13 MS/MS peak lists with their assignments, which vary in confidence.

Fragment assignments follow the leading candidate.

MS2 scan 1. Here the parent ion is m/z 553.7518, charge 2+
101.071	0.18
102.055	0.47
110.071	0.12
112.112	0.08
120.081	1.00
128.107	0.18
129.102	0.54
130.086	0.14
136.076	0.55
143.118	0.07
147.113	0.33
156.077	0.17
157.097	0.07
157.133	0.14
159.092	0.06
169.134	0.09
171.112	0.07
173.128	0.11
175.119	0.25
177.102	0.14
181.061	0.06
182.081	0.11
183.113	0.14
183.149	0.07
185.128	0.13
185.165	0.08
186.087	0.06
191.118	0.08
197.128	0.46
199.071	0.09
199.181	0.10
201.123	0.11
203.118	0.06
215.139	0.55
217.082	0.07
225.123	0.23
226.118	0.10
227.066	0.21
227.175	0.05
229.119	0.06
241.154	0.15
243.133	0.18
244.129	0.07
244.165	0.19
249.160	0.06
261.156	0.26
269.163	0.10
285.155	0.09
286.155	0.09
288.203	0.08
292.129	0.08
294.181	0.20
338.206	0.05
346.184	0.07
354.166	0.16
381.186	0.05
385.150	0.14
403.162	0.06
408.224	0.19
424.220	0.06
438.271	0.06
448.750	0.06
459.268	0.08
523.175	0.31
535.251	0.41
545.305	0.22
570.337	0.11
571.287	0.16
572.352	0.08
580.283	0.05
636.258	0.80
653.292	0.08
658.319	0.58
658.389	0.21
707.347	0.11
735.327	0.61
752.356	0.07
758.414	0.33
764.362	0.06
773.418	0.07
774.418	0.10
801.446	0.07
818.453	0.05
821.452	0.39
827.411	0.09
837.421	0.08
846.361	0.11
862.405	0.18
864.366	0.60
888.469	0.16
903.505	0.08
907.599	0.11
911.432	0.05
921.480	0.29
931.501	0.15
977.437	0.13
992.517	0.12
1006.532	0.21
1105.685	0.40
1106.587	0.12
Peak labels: -
Proposed sequence: unidentified

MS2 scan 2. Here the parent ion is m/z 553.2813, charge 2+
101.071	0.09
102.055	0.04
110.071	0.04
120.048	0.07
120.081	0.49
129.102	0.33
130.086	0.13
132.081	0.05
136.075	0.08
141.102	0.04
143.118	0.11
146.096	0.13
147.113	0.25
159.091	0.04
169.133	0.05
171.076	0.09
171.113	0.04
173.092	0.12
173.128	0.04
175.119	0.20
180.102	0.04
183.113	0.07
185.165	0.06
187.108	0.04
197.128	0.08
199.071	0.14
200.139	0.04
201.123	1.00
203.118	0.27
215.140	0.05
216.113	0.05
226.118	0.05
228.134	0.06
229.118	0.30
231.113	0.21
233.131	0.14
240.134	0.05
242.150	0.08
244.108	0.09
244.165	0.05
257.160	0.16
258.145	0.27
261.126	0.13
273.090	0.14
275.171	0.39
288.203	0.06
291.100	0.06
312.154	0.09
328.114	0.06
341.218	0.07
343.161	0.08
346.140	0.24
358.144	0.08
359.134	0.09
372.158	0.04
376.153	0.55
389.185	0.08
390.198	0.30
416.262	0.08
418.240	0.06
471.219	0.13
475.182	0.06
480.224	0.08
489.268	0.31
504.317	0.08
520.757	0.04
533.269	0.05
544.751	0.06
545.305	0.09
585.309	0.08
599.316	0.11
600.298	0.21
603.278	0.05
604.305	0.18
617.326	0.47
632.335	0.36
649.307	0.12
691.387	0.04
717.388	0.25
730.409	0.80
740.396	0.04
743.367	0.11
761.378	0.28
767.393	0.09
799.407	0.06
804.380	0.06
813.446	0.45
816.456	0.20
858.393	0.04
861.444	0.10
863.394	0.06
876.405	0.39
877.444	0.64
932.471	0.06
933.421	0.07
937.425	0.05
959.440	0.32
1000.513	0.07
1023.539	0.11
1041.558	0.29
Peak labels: 147.113 -> y1 +K; 275.171 -> y2 +Q; 390.198 -> y3 +D; 489.268 -> y4 +V; 617.326 -> y5 +Q; 730.409 -> y6 +I; 877.444 -> y7 +M(+15.99); 229.118 -> b2 +DL; 376.153 -> b3 +M(+15.99); 129.102 -> y1-H2O; 130.086 -> y1-NH3; 257.160 -> y2-H2O; 258.145 -> y2-NH3; 599.316 -> y5-H2O; 600.298 -> y5-NH3; 813.446 -> y7-CH4SO; 312.154 -> b3-CH4SO; 358.144 -> b3-H2O; 767.393 -> b7-CH4SO; 201.123 -> a2; 200.139 -> QV-CO internal; 228.134 -> QV internal; 233.131 -> LM(+15.99)-CO internal; 242.150 -> IQ internal; 261.126 -> LM(+15.99) internal; 341.218 -> IQV internal; 343.161 -> QVD internal; 389.185 -> M(+15.99)IQ internal; 471.219 -> QVDQ internal; 101.071 -> Imm-Q
Proposed sequence: DLM(+15.99)IQVDQK
Assignment confidence: firm, 99%
Explained intensity: 51% | Cleavages seen: 7 of 8

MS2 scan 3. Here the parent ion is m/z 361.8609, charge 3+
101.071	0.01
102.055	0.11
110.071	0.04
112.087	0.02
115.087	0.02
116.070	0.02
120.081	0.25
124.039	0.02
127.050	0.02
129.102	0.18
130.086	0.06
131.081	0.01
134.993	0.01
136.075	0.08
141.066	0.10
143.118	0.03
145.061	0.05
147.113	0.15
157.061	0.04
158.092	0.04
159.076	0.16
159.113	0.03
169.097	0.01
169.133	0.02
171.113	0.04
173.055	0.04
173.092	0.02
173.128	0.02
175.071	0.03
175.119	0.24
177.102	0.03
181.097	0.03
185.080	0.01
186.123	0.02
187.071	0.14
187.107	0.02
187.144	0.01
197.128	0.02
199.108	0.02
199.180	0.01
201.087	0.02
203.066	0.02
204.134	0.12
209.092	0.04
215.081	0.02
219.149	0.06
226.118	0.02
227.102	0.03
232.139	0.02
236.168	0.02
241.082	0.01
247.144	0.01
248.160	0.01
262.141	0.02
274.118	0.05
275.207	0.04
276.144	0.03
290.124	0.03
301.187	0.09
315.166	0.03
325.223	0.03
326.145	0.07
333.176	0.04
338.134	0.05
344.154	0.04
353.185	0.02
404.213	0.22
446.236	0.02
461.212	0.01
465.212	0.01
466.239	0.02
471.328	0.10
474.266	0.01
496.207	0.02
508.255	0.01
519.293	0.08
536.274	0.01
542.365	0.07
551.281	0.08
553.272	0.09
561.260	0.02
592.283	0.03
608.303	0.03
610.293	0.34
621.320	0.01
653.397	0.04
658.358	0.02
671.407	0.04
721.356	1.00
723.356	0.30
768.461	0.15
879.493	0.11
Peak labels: 147.113 -> y1 +K; 275.207 -> y2 +K; 471.328 -> y4 +PV; 236.168 -> y4²⁺; 542.365 -> y5 +A; 671.407 -> y6 +E; 768.461 -> y7 +P; 187.071 -> b2 +GE; 129.102 -> y1-H2O; 130.086 -> y1-NH3; 653.397 -> y6-H2O; 879.493 -> y8-H2O; 159.076 -> a2; 102.055 -> Imm-E
Proposed sequence: GEEPEAPVKK
Assignment confidence: firm, 98%
Explained intensity: 23% | Cleavages seen: 7 of 9

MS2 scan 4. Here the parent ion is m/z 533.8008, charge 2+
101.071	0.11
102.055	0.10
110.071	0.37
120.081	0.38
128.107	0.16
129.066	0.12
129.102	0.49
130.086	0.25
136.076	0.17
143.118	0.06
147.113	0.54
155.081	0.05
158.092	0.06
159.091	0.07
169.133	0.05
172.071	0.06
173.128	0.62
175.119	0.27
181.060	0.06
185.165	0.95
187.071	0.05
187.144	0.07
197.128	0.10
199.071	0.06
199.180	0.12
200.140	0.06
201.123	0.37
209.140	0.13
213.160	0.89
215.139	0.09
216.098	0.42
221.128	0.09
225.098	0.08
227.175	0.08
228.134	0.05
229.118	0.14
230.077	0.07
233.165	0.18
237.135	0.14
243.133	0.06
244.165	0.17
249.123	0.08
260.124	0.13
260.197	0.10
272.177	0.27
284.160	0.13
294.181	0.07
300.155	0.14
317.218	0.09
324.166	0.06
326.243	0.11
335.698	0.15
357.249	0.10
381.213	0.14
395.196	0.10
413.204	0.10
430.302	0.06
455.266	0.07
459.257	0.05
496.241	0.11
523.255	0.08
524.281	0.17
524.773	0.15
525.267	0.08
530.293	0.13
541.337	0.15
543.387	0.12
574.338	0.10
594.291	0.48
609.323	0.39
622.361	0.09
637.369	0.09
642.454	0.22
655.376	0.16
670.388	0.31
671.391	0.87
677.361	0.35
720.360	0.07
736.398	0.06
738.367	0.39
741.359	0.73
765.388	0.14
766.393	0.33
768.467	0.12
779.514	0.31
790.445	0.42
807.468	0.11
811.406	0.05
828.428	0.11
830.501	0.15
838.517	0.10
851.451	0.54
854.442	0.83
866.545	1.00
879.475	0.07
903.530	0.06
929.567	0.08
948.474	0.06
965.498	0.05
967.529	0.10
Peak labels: 147.113 -> y1 +K; 395.196 -> y3 +M(+15.99)T; 523.255 -> y4 +Q; 594.291 -> y5 +A; 741.359 -> y6 +F; 854.442 -> y7 +L; 967.529 -> y8 +L; 213.160 -> b2 +VL; 326.243 -> b3 +L; 129.102 -> y1-H2O; 130.086 -> y1-NH3; 459.257 -> y4-CH4SO; 530.293 -> y5-CH4SO; 677.361 -> y6-CH4SO; 790.445 -> y7-CH4SO; 903.530 -> y8-CH4SO; 655.376 -> b6-NH3; 185.165 -> a2; 101.071 -> Imm-Q; 120.081 -> Imm-F
Proposed sequence: VLLFAQM(+15.99)TK
Assignment confidence: good, 95%
Explained intensity: 36% | Cleavages seen: 7 of 8

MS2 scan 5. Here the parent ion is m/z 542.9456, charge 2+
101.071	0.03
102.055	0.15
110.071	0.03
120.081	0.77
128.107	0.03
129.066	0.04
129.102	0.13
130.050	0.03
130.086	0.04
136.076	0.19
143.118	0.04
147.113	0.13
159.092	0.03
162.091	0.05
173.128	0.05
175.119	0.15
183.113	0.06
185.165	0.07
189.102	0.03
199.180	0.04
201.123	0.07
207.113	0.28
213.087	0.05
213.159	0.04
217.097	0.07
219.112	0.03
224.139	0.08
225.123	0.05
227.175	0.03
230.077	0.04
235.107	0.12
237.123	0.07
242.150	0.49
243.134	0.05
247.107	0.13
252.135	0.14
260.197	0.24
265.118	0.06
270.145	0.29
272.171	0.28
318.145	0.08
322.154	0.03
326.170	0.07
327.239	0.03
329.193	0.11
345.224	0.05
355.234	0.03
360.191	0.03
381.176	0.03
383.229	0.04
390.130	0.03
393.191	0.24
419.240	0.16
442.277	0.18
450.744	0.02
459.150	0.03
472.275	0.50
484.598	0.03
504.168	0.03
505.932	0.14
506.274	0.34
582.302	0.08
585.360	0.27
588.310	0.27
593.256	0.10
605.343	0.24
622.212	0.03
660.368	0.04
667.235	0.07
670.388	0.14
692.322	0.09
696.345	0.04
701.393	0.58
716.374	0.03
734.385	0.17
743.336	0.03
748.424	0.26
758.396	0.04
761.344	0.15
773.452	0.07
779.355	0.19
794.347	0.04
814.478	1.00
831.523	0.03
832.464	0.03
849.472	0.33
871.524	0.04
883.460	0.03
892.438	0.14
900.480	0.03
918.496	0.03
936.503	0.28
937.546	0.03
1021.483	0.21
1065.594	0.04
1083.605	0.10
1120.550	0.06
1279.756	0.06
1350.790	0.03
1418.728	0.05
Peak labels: -
Proposed sequence: unknown

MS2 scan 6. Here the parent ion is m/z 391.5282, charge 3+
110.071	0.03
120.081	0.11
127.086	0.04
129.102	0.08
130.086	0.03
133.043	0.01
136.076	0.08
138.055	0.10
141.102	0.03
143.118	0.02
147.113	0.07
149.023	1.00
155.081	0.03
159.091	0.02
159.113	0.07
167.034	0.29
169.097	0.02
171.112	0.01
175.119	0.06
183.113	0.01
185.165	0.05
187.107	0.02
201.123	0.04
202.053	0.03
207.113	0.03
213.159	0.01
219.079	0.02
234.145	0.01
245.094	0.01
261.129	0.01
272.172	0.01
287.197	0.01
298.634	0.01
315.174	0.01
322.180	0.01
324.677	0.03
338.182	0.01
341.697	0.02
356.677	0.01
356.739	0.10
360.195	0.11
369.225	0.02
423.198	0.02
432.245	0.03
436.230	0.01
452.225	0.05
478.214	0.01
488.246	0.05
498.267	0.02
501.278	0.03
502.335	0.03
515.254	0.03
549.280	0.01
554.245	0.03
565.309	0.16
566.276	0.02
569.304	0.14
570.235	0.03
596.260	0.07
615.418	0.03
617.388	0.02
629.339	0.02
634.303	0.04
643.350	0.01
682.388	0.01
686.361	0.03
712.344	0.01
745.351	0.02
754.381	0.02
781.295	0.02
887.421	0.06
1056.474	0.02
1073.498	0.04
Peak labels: 175.119 -> y1 +R; 272.172 -> y2 +P; 515.254 -> y4 +DQ; 643.350 -> y5 +K; 322.180 -> y5²⁺; 887.421 -> y7 +DE; 1073.498 -> y8 +W; 754.381 -> y6-H2O; 1056.474 -> y8-NH3; 159.091 -> Imm-W
Proposed sequence: VWDEKDQPR
Assignment confidence: fair, 80%

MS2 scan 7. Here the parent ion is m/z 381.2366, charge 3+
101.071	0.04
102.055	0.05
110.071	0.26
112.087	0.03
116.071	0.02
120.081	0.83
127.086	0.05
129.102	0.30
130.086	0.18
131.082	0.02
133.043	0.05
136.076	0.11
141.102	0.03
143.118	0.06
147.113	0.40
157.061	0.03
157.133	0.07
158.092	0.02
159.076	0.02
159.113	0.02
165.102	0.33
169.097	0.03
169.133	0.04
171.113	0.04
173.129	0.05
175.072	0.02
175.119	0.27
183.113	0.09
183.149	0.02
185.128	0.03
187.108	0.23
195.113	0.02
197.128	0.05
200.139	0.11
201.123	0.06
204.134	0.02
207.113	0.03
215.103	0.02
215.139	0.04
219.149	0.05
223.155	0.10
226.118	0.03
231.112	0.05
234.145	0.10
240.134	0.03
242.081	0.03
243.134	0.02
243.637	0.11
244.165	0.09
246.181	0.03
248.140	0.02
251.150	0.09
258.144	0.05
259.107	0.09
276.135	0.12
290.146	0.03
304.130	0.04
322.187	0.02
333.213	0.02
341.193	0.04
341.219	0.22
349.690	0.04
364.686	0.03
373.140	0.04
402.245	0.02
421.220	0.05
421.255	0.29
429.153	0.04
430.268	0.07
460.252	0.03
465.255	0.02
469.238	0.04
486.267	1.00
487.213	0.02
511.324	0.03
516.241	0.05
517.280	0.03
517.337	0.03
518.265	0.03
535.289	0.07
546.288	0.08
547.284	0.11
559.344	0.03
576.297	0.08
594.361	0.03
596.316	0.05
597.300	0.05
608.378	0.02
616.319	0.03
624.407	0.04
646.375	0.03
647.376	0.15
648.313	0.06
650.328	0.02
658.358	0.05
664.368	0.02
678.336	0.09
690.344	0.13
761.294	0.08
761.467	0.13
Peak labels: -
Proposed sequence: unassigned

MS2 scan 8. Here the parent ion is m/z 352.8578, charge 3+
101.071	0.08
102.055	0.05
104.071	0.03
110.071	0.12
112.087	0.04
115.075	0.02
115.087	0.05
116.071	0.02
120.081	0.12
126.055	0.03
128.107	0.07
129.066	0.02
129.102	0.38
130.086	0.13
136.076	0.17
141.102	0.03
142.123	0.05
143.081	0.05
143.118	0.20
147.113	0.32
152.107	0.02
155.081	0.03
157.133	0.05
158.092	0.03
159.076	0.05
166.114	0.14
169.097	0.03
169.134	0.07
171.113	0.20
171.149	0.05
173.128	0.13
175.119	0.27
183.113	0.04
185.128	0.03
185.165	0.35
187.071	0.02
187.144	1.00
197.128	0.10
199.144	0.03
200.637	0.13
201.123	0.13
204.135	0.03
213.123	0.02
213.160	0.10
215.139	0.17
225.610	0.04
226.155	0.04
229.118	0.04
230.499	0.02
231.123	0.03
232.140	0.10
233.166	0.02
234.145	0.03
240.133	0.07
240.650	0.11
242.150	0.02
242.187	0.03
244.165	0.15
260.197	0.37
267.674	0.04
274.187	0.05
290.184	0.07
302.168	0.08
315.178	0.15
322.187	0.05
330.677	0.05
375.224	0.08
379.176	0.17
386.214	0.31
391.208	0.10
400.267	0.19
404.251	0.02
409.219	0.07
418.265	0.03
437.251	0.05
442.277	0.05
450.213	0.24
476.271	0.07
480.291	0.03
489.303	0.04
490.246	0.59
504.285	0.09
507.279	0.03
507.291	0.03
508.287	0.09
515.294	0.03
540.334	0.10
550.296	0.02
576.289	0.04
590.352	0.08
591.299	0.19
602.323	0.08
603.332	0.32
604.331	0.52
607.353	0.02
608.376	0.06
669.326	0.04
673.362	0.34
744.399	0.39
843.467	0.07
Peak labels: 175.119 -> y1 +R; 379.176 -> y3 +GM(+15.99); 450.213 -> y4 +A; 225.610 -> y4²⁺; 185.128 -> b2 +AL; 322.187 -> b3 +H; 409.219 -> b4 +S; 508.287 -> b5 +V; 607.353 -> b6 +V; 158.092 -> y1-NH3; 315.178 -> y3-CH4SO; 386.214 -> y4-CH4SO; 391.208 -> b4-H2O; 157.133 -> a2; 480.291 -> a5; 110.071 -> Imm-H; 112.087 -> Imm-R-NH3
Proposed sequence: ALHSVVAGM(+15.99)R
Assignment confidence: fair, 65%

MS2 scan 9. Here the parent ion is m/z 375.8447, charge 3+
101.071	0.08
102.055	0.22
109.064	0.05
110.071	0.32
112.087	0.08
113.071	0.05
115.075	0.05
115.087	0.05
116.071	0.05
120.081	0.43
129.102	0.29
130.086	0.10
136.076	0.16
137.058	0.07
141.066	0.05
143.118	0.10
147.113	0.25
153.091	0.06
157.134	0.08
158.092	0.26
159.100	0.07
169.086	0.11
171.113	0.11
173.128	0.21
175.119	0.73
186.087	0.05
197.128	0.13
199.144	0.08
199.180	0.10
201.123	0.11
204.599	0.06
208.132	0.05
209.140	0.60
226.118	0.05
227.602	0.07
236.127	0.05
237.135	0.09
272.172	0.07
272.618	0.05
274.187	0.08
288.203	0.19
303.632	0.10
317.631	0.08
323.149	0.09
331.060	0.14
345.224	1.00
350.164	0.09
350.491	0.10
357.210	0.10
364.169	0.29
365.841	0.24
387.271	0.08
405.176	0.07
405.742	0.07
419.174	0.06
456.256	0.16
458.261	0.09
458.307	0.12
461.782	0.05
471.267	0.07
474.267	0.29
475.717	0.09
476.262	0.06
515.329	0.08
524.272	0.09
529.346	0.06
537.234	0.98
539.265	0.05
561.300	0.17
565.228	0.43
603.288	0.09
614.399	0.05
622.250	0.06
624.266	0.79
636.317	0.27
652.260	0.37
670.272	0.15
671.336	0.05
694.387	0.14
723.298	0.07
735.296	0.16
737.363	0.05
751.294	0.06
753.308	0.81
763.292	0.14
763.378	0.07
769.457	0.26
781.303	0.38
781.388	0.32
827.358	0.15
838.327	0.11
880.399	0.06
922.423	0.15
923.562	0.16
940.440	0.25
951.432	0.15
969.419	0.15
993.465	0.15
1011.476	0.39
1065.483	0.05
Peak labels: 175.119 -> y1 +R; 288.203 -> y2 +I; 474.267 -> y4 +AD; 561.300 -> y5 +S; 565.228 -> b5; 652.260 -> b6 +S; 723.298 -> b7 +A; 838.327 -> b8 +D; 158.092 -> y1-NH3; 456.256 -> y4-H2O; 537.234 -> a5; 624.266 -> a6; 112.087 -> Imm-R-NH3; 120.081 -> Imm-F
Proposed sequence: SFDNTSADIR
Assignment confidence: tentative, 40%

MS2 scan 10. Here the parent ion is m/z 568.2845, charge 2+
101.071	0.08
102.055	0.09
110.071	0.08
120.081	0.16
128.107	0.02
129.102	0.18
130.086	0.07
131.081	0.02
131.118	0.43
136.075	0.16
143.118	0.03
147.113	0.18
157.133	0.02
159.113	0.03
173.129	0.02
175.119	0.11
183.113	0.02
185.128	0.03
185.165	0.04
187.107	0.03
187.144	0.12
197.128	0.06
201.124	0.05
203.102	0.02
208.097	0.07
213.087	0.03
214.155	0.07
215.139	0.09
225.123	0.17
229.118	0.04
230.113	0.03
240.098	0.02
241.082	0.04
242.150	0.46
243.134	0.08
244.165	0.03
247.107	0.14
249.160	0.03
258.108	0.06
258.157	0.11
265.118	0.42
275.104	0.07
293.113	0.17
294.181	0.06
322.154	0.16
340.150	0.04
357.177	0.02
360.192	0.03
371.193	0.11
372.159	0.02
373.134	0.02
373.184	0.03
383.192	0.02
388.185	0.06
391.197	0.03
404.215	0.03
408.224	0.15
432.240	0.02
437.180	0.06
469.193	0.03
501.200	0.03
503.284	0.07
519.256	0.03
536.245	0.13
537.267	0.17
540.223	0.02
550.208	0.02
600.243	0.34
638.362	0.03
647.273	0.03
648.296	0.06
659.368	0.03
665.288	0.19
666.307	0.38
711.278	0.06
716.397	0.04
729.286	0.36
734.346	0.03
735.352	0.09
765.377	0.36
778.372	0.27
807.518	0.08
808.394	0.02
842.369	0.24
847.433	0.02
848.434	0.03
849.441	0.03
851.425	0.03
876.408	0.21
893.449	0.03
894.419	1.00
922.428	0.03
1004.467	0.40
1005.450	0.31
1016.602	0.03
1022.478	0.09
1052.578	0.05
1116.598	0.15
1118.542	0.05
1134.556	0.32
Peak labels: -
Proposed sequence: no peptide assigned

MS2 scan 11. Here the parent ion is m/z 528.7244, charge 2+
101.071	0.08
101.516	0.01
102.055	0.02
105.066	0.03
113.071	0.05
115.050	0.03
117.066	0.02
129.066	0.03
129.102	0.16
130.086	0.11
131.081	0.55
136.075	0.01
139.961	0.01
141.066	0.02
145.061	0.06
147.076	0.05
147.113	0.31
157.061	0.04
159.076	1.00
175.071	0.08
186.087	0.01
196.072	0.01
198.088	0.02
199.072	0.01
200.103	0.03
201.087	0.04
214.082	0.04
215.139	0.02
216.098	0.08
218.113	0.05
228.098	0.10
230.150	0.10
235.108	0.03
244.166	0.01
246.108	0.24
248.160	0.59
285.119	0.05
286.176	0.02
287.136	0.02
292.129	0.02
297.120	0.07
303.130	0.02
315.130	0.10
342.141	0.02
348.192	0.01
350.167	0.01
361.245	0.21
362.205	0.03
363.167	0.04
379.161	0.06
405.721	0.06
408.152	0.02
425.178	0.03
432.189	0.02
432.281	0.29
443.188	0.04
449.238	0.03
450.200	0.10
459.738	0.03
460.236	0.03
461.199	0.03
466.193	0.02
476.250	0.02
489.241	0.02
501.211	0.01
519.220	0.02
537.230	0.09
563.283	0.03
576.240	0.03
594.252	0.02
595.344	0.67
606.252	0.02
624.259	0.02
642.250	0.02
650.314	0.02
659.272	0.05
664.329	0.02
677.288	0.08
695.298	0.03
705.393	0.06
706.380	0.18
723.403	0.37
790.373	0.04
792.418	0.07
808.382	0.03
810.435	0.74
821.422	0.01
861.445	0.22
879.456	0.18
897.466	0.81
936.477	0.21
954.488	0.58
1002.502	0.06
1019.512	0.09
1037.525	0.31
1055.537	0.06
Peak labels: -
Proposed sequence: no peptide assigned

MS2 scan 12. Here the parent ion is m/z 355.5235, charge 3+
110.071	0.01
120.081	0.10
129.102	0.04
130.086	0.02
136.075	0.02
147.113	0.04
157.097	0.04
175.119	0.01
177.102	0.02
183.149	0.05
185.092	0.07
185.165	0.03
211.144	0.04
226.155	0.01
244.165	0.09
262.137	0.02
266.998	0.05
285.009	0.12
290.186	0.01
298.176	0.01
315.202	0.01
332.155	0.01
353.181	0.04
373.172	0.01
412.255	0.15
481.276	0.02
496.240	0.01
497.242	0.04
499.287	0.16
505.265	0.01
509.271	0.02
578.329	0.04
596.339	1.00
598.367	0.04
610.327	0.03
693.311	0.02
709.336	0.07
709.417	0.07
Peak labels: -
Proposed sequence: no reliable match

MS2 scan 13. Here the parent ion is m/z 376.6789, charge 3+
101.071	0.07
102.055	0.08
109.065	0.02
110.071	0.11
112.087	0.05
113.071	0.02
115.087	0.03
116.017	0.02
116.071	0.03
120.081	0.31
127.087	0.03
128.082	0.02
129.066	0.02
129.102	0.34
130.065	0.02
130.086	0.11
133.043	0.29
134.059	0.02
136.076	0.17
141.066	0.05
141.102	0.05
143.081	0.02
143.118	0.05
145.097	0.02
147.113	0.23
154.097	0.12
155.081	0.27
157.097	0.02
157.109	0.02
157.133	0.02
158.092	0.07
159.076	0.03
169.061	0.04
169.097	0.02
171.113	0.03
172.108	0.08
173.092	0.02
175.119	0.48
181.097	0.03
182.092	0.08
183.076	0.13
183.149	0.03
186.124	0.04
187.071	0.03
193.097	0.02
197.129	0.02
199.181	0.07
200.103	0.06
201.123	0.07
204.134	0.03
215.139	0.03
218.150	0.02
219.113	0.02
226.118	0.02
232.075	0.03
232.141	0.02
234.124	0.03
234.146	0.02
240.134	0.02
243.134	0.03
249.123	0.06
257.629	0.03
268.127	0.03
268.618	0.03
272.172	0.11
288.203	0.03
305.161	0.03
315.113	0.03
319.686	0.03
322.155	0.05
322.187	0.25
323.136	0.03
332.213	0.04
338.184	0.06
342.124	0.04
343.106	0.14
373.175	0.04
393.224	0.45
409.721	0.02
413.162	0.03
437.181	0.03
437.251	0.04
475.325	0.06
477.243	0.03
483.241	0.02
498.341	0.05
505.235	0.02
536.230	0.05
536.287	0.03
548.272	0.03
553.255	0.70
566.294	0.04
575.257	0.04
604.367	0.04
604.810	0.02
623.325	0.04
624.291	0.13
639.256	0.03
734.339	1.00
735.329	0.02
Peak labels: -
Proposed sequence: unidentified

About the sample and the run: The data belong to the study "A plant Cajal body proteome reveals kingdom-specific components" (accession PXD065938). The sample was taken from Nicotiana benthamiana. The protease used was trypsin. The software merged each recognised isotope cluster into one peak at charge 1.